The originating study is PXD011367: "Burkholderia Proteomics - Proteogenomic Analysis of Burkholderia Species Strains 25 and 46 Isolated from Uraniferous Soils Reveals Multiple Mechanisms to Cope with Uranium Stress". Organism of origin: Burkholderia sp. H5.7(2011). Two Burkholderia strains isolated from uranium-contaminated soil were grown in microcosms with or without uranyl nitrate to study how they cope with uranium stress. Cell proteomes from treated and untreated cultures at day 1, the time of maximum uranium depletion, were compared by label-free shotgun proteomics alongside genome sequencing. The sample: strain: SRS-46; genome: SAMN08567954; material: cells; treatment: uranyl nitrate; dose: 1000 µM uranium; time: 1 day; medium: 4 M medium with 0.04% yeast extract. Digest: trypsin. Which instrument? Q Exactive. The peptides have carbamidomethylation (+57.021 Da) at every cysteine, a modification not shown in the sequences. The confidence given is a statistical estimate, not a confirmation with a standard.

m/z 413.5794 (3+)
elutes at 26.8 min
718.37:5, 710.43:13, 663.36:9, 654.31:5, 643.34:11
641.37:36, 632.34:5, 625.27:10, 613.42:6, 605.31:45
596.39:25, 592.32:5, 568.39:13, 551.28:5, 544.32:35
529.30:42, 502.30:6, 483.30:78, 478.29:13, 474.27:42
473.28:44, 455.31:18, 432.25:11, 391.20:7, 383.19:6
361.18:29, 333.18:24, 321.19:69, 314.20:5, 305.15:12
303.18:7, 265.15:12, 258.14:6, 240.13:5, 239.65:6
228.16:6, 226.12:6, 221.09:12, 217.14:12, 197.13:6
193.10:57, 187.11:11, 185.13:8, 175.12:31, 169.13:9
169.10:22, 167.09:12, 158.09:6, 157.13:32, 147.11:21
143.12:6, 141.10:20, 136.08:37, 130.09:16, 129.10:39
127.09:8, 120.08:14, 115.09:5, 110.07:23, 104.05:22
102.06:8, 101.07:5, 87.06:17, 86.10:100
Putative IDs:
  GRVVAINPVGEK, probability 0.99
Chemical formula: C54H95N17O16
Calculated monoisotopic mass: 1237.7143 Da
Error: +1.7 ppm
Measured neutral mass: 1237.716 Da
Stretches of unproven order: G1-A5, G10-E11
Matched peaks:
imm(L/I) 86.10
imm(N) 87.06
imm(E) 102.06
y1-H2O 129.10
y1-NH3 130.09
y1 147.11
y3^2 167.09
y2-H2O 258.14
y5^2 265.15
y3 333.18
int(PVGE) 383.19
y4 432.25
a5 455.31
b10-H2O^2 473.28
b5 483.30
y5 529.30
a6 568.39
b6 596.39
y6 643.34
b7 710.43